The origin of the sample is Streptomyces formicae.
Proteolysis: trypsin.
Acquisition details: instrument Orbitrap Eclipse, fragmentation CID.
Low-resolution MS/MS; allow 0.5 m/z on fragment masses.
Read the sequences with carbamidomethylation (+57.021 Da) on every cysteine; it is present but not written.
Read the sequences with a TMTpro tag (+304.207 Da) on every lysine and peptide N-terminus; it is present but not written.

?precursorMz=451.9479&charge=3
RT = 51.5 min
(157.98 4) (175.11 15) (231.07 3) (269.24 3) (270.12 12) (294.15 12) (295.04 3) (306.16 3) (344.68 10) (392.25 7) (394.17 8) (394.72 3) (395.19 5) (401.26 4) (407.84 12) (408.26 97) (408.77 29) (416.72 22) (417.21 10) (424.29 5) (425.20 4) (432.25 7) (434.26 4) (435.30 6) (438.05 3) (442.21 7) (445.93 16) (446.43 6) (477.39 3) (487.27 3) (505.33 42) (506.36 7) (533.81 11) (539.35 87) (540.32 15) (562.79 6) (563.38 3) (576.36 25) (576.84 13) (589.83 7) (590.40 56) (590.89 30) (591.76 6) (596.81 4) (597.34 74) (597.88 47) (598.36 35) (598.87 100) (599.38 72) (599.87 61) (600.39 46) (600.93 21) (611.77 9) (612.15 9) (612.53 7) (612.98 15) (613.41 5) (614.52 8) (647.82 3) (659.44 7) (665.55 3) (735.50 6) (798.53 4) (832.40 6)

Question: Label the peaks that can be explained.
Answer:
y1 +R	175.11
y4 +PGI	442.21
y5 +P	539.35
b1 +S	392.25
b4 +LPG	659.44
b5^2 +R	408.26
b8^2 +PPG	533.81
b9^2 +I	590.40
y4-H2O	424.29
a2	477.39
y5^2 or y2-H2O	270.12
b2 or b7^2	505.33
parent-H2O^3	445.93
y5 13C	540.32

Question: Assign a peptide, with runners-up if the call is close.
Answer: SLPGRPPGIR 99%

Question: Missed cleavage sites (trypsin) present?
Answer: None present.

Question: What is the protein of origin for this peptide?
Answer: LexA repressor (lexA, A0ABY3WJ14), residues 42 to 51.

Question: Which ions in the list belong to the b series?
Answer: b1, b4, b5, b8 and b9.